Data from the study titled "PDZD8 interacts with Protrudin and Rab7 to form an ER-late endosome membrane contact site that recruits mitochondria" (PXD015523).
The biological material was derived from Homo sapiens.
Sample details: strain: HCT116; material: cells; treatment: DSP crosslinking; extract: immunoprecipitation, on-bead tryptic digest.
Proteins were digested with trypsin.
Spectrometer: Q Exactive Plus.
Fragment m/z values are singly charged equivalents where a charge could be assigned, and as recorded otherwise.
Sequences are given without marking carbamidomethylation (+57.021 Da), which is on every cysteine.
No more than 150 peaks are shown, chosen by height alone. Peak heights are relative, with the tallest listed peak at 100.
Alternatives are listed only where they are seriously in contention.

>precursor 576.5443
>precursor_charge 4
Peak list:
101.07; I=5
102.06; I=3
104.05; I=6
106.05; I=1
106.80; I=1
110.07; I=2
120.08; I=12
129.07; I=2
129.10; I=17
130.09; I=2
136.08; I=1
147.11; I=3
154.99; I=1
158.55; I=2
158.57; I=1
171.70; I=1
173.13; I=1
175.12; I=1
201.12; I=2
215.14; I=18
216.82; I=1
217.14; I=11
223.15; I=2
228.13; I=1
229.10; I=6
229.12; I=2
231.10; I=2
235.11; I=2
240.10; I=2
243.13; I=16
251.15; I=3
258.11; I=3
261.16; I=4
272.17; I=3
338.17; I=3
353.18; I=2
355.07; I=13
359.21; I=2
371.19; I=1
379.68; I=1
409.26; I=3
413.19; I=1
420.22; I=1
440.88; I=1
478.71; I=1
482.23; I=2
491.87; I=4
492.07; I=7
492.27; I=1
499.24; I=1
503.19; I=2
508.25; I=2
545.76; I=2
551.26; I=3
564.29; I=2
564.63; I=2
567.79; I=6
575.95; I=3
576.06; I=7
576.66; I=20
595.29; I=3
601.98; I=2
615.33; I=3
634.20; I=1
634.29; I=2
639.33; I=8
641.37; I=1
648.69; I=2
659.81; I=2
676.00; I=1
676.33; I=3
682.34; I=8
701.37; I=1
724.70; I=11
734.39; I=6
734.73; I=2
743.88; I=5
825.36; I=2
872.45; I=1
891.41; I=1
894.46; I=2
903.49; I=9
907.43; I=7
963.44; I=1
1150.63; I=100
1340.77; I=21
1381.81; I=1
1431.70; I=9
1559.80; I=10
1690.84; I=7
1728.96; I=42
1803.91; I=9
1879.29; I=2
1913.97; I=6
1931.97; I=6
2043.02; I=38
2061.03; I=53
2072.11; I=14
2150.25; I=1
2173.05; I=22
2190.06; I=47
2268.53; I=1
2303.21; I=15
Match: LEEQLMKLEVQATDREENK (prob. 99%)
Monoisotopic mass: 2302.1475 Da | Protein: DNA topoisomerase 1 (TOP1, P11387) | Organism: Homo sapiens | Residues the ladder does not order: Q11-A12, T13-D14, R15-E16
Peak identities: [(147.11, "y1"), (261.16, "y2"), (338.17, "y5 2+"), (891.41, "y7"), (545.76, "y9 2+"), (595.29, "y10 2+"), (659.81, "y11 2+"), (1431.70, "y12"), (1559.80, "y13"), (1690.84, "y14"), (564.29, "y14 3+"), (1803.91, "y15"), (601.98, "y15 3+"), (1931.97, "y16"), (2061.03, "y17"), (2190.06, "y18"), (243.13, "b2"), (872.45, "b7"), (1913.97, "b16"), (2043.02, "b17"), (129.10, "y1-H2O"), (130.09, "y1-NH3"), (2173.05, "y18-NH3"), (482.23, "b4-H2O"), (215.14, "a2"), (371.19, "int EQL"), (101.07, "imm. Q"), (102.06, "imm. E"), (104.05, "imm. M")]